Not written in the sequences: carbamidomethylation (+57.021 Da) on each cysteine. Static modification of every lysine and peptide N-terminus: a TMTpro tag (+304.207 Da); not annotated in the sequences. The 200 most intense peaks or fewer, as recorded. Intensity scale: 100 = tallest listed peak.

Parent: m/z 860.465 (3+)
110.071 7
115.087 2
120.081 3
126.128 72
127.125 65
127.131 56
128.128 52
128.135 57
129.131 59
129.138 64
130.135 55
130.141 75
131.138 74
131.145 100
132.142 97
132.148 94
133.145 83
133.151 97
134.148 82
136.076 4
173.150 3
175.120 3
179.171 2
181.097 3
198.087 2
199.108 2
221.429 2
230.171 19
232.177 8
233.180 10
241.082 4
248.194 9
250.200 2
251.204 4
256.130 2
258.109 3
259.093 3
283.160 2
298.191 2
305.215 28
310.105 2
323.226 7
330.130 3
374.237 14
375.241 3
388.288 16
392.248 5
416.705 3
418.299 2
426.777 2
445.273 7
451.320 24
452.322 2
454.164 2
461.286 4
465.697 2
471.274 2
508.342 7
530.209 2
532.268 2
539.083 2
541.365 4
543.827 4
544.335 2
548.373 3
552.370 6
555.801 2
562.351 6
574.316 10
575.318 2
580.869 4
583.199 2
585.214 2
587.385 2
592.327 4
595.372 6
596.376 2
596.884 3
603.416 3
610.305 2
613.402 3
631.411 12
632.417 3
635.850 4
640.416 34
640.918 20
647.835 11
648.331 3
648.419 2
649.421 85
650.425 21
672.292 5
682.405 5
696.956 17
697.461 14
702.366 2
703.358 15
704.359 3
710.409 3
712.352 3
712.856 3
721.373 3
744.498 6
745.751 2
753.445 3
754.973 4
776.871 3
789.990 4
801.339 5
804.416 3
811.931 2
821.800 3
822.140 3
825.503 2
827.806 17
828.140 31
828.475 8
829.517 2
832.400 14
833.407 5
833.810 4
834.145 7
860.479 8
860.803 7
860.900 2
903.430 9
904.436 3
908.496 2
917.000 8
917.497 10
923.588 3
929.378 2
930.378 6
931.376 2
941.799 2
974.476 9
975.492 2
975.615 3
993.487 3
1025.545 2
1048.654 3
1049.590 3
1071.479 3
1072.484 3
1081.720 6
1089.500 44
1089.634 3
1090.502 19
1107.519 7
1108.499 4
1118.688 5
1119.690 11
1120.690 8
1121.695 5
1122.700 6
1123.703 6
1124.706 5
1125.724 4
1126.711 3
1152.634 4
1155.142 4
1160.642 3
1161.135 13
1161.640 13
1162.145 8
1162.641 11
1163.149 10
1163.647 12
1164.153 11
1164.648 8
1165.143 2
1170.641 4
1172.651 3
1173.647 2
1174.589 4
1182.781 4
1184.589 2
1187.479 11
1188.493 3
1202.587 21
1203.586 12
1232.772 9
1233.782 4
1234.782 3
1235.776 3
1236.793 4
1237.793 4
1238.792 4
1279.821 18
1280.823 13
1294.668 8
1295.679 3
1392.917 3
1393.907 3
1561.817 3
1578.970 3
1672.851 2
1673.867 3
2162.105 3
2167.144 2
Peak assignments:
* 451.320 = y1 +K
* 552.370 = y2 +T
* 649.421 = y3 +P
* 1081.720 = y4 +K
* 541.365 = y4^2
* 1182.781 = y5 +T
* 1279.821 = y6 +P
* 640.416 = y6^2
* 1392.917 = y7 +L
* 696.956 = y7^2
* 1578.970 = y9 +AD
* 789.990 = y9^2
* 825.503 = y10^2 +A
* 672.292 = b3 +S(+79.97)AE
* 801.339 = b4 +E
* 930.378 = b5 +E
* 1187.479 = b8 +AAD
* 631.411 = y3-H2O
* 445.273 = b2-H3PO4
* 574.316 = b3-H3PO4
* 703.358 = b4-H3PO4
* 832.400 = b5-H3PO4
* 903.430 = b6-H3PO4
* 974.476 = b7-H3PO4
* 1089.500 = b8-H3PO4
* 1202.587 = b9-H3PO4
* 917.000 = b12-H3PO4^2
* 827.806 = precursor-H3PO4^3
* 181.097 = internal PT-H2O
* 199.108 = internal PT
* 241.082 = internal EE-H2O
* 258.109 = internal AAD
* 259.093 = internal EE
* 330.130 = internal AEE
* 744.498 = internal LPTK
* 305.215 = intact tag
* 126.128 = tag reporter
* 127.125 = tag reporter
* 127.131 = tag reporter
* 128.128 = tag reporter
* 128.135 = tag reporter
* 129.131 = tag reporter
* 129.138 = tag reporter
* 130.135 = tag reporter
* 130.141 = tag reporter
* 131.138 = tag reporter
* 131.145 = tag reporter
* 132.142 = tag reporter
* 132.148 = tag reporter
* 133.145 = tag reporter
* 133.151 = tag reporter
* 134.148 = tag reporter
* 452.322 = y1 M+1
* 575.318 = b3-H3PO4 M+1
* 632.417 = y3-H2O M+1
* 640.918 = y6^2 M+1
* 650.425 = y3 M+1
* 697.461 = y7^2 M+1
* 704.359 = b4-H3PO4 M+1
* 828.140 = precursor-H3PO4^3 M+1
* 828.475 = precursor-H3PO4^3 M+2
* 833.407 = b5-H3PO4 M+1
* 904.436 = b6-H3PO4 M+1
* 917.497 = b12-H3PO4^2 M+1
* 931.376 = b5 M+1
* 1090.502 = b8-H3PO4 M+1
* 1203.586 = b9-H3PO4 M+1
* 1280.823 = y6 M+1
Candidates, best first:
  S(+79.97)AEEEAADLPTKPTK (almost certain, 99%)
PTMs: phosphorylation on S1
Molecular formula: C91[13C]21H187N20[15N]6O39P
Explained intensity: 76%
From protein: PEST proteolytic signal-containing nuclear protein (PCNP, Q8WW12)
Species: Homo sapiens
Observed mass: 2578.373 Da

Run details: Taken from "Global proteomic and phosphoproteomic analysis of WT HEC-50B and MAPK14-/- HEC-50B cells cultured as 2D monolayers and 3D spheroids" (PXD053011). Biological source: Homo sapiens. Recorded for this sample: strain: HEC-50B; material: cells; time: 12 days culture; extract: phosphopeptides (Fe-NTA enrichment); mixed conditions: wild type and MAPK14 knockout, 2D monolayer and 3D spheroid; fraction: 3. The sample was digested using trypsin. Instrument: Orbitrap Exploris 480 (fragmentation by HCD).